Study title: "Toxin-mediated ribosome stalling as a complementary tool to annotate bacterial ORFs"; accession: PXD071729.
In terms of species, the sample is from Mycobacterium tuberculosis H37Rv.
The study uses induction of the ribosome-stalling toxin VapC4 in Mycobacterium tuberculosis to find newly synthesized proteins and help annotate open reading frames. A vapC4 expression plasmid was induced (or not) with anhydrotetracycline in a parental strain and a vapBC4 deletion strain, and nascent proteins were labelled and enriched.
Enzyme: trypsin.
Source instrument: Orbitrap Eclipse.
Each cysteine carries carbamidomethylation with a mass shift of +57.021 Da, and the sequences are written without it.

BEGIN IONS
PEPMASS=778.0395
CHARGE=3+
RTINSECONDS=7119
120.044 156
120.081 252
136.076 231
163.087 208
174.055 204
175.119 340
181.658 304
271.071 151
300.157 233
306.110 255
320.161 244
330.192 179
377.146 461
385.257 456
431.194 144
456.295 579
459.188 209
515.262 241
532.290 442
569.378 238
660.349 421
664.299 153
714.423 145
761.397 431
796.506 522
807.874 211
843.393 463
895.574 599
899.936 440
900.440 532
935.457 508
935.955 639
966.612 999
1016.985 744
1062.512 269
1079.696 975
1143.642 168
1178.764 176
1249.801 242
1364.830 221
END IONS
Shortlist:
1. ADIYALACVLGECLTGAPPYR and a sodium ion in place of a proton (+21.982 Da), position not fixed by the fragments, probability 0.40
Peak labels:
1016.985  y18++
935.955  y17++ 13C
900.440  y16++ 13C
935.457  y17++
843.393  y15++
532.290  y4
899.936  y16++
761.397  y7
660.349  y6
175.119  y1
515.262  y4-NH3
300.157  b3
136.076  imm. Y
807.874  y14++